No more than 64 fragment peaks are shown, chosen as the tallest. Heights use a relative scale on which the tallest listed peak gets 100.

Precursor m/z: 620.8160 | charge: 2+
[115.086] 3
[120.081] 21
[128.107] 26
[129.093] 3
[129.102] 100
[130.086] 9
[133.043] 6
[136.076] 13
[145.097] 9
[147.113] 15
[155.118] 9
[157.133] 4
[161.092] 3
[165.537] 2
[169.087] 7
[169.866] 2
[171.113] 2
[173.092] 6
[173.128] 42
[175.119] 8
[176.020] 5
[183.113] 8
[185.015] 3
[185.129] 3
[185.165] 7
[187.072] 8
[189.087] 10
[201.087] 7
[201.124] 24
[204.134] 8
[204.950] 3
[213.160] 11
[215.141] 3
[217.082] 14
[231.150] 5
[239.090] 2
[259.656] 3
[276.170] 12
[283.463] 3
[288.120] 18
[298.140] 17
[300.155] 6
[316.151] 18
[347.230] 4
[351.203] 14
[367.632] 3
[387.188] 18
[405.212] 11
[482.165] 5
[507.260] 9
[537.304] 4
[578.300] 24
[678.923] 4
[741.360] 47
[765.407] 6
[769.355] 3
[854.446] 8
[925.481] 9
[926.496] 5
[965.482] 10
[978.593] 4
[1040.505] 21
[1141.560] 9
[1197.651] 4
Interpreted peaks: 129.102 is y1-H2O; 130.086 is y1-NH3; 133.043 is Imm-C(cam); 136.076 is Imm-Y; 147.113 is y1; 157.133 is int(AI-CO); 173.128 is a2; 183.113 is b2-H2O; 185.129 is int(AI); 187.072 is int(DA); 189.087 is int(TD-CO); 201.124 is b2; 217.082 is int(TD); 288.120 is int(TDA); 298.140 is b3-H2O; 300.155 is int(DAI); 316.151 is b3; 347.230 is y3; 387.188 is b4; 507.260 is y4; 578.300 is y5; 741.360 is y6; 854.446 is y7; 925.481 is y8; 1040.505 is y9; 1141.560 is y10
ID: VTDAIYAC(cam)SLK (prob. 0.99)
Precursor error: +0.4 ppm; Protein match: phosphoglucomutase (alpha-D-glucose-1,6-bisphosphate-dependent) (Synpcc7942_0156, Q31RY1); Position in protein: 139-149; Taxon: Synechococcus elongatus; Stretches of unproven order: S9-L10

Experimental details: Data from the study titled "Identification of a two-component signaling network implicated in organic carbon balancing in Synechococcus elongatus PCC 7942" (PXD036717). The sample was sourced from Synechococcus elongatus PCC 7942 = FACHB-805. The sample: strain: PCC 7942; material: cells; genotype: sucrose export strain (CscB-SPS); extract: streptavidin-enriched biotinylated proteins; comparison: RpaA-APEX2 bait versus parent strain without fusion. The sample was digested using trypsin. Instrument = Q Exactive. These are deconvoluted peaks, so an ion of higher charge, the precursor included, can appear at its 1+ m/z.